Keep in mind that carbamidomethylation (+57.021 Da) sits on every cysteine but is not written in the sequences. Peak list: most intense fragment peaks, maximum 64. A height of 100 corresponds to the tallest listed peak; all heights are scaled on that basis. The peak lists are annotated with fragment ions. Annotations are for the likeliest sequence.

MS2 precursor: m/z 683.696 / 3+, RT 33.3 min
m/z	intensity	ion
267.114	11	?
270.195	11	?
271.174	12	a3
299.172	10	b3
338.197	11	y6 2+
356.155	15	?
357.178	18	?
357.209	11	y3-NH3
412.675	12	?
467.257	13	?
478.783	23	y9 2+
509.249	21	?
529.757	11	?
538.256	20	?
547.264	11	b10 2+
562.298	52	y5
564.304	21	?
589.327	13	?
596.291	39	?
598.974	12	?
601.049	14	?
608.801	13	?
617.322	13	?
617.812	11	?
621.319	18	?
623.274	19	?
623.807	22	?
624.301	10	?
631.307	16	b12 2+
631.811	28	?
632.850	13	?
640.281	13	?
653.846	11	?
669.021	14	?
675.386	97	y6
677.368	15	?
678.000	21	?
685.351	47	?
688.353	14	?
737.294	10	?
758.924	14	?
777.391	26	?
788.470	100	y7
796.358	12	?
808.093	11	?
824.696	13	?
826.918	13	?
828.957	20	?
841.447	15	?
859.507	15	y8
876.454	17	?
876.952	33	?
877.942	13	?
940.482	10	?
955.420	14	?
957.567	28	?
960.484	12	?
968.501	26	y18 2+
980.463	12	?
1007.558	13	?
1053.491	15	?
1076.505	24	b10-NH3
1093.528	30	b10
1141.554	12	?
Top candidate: IGQVVEHESNPAILGMINK
Estimated confidence: 0.45
Competing matches: LGQVVEHESNPAILGMINK (0.45)

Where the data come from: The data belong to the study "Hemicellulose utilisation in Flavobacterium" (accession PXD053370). The sample is from Flavobacterium sp. F52. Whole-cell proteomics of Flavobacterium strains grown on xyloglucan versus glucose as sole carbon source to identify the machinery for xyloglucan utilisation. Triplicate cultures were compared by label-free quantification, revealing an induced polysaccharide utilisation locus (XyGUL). Protein digestion was performed with trypsin. For these measurements the instrument was Orbitrap Fusion.